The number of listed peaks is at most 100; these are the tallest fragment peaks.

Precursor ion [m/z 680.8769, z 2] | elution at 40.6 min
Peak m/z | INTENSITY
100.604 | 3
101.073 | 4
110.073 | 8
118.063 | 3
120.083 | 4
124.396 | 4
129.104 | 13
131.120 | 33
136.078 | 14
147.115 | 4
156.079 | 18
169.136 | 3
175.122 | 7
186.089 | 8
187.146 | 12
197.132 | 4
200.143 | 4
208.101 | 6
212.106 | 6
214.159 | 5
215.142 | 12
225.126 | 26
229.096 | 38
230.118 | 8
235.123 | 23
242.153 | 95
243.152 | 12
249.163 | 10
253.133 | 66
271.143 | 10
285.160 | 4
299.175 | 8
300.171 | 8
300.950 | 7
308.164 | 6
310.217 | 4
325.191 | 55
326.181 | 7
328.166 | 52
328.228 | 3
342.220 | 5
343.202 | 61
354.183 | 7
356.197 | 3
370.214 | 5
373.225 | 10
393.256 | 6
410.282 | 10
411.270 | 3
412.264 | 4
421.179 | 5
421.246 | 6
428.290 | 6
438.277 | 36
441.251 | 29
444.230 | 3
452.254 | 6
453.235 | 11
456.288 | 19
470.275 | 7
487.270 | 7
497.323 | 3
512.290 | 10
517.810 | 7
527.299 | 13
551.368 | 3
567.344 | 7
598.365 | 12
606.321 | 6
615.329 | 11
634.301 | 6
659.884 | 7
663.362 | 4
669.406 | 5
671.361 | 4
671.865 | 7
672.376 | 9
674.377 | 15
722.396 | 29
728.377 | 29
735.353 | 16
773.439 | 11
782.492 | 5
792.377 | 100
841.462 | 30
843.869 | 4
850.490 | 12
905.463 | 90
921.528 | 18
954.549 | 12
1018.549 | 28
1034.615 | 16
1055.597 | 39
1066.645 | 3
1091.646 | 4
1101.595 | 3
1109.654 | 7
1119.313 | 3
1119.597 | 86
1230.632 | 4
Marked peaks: 175.122 y1+ +R; 373.225 y3+ +PT; 487.270 y4+ +N; 634.301 y5+ +M(+15.99); 735.353 y6+ +T; 792.377 y7+ +G; 905.463 y8+ +I; 453.235 y8++; 1018.549 y9+ +I; 1119.597 y10+ +T; 242.153 b2+ +IQ; 343.202 b3+ +T; 456.288 b4+ +I; 356.197 y3-NH3+; 671.361 y6-CH4SO+; 728.377 y7-CH4SO+; 841.462 y8-CH4SO+; 444.230 y8-H2O++; 954.549 y9-CH4SO+; 1055.597 y10-CH4SO+; 1101.595 y10-H2O+; 1230.632 y11-NH3+; 615.329 y11-H2O++; 225.126 b2-NH3+; 325.191 b3-H2O+; 438.277 b4-H2O+; 551.368 b5-H2O+; 214.159 a2+; 428.290 a4+; 671.865 prec-H2O++; 187.146 TI-CO internal; 197.132 TI-H2O internal; 212.106 NP internal; 215.142 TI internal; 230.118 QT internal; 310.217 TII-H2O internal; 328.228 TII internal; 101.073 immonium Q
Best candidate: IQTIIGTM(+15.99)NPTR
Confidence: 99%
Next best: n/a
Molecular formula: C57H101N17O19S
Calculated monoisotopic mass: 1359.7180 Da
Explained intensity: 56%
Bonds covered: 9 of 11
Protein match: Aldo/keto reductase (RAK27_00515, A0AAW9JP74)
Position in protein: 265-276
Organism: Carnobacterium maltaromaticum
Precursor neutral mass: 1359.739 Da
Residues the ladder does not order: I1-Q2, P10-T11

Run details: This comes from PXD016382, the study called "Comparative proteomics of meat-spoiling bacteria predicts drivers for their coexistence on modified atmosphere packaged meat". Experimental condition: material: bacterial cells; medium: meat simulation medium; time: exponential growth phase. Protease used: trypsin. MS/MS on Q Exactive HF-X, fragmentation by HCD.